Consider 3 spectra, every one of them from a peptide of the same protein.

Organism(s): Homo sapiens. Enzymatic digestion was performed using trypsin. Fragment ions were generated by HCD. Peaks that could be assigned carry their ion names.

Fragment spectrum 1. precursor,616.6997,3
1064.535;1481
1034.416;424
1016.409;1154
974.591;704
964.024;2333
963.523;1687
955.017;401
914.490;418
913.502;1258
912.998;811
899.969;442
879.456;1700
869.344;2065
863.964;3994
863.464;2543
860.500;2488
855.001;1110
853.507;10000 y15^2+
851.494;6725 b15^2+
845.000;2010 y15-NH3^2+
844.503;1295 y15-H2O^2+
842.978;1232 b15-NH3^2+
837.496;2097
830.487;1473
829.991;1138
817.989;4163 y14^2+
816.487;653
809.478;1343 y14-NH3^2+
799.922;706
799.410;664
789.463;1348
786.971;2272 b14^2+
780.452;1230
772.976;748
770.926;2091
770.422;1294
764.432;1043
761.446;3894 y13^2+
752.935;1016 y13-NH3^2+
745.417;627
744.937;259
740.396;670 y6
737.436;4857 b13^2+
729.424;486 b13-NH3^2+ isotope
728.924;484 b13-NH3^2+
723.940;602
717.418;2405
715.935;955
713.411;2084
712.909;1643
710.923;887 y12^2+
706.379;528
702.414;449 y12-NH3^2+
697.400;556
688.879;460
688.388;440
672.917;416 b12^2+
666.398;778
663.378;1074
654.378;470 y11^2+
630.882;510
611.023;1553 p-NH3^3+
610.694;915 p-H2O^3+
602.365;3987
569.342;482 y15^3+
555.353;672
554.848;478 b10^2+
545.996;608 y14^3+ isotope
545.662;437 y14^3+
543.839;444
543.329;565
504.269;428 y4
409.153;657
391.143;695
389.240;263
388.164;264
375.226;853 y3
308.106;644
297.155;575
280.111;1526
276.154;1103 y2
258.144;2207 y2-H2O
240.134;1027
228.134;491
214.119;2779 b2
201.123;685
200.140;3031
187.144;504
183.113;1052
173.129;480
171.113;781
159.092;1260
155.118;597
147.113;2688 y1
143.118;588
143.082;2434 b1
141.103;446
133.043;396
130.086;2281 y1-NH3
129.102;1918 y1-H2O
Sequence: (+43.01)-VALTLARLARHVEVEK (0.99)

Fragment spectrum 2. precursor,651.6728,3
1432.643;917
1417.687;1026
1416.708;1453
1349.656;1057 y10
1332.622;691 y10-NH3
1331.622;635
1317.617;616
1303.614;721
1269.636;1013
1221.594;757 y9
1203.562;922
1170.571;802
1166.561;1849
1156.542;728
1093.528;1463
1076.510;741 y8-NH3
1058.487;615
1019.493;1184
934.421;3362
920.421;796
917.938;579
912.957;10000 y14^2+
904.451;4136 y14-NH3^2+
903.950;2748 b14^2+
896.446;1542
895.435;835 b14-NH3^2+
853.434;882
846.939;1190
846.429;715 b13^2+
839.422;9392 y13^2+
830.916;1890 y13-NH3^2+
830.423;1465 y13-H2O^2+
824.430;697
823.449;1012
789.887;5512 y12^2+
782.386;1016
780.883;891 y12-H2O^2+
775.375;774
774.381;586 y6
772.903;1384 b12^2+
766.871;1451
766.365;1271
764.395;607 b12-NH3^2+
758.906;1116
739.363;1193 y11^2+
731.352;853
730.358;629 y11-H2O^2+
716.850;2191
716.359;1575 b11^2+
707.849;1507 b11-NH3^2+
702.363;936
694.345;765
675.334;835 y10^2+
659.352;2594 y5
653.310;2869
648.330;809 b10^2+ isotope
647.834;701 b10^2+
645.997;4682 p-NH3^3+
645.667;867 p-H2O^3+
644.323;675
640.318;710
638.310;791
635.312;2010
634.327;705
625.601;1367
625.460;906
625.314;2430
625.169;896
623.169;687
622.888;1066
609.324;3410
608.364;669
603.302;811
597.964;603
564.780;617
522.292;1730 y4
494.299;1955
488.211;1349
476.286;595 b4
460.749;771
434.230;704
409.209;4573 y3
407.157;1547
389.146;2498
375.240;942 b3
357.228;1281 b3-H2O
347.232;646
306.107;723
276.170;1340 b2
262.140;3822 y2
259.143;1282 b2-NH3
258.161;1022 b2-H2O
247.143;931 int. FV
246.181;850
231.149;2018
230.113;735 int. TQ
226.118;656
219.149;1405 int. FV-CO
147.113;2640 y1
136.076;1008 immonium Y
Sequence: KFVTQQQYRDHLFDK (0.99)

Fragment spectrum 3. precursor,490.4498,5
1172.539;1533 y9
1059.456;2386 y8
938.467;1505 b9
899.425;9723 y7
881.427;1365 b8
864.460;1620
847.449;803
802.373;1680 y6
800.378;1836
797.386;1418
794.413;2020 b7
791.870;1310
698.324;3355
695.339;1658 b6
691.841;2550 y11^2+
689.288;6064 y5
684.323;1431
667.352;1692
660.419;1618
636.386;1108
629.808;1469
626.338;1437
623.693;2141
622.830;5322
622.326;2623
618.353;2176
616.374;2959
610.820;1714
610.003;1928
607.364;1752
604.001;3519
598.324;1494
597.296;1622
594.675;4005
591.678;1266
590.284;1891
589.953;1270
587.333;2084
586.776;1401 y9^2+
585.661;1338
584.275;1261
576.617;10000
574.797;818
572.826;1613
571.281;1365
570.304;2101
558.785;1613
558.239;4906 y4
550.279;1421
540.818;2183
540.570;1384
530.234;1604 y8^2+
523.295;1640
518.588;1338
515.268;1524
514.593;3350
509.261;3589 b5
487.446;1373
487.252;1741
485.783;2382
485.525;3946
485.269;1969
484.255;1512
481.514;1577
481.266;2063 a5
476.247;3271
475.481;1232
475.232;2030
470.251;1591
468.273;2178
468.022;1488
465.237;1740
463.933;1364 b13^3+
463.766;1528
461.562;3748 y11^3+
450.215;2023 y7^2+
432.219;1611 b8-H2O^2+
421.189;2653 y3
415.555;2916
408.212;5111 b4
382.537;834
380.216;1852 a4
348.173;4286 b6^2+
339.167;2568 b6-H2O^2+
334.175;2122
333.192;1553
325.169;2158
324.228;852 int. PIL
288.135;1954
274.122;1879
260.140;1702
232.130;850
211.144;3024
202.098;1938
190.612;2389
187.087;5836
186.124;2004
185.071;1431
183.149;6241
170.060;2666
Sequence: RGGHTWVSGKPILC(+57.02)PIMHC(+57.02)NK (0.99)

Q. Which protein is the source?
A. E3 SUMO-protein ligase ZNF451 (ZNF451, Q9Y4E5).

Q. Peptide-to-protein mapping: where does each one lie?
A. VALTLARLARHVEVEK (78-93), RGGHTWVSGKPILCPIMHCNK (158-178), KFVTQQQYRDHLFDK (220-234).

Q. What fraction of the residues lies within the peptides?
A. That is 52 of 1061 residues, so 5%.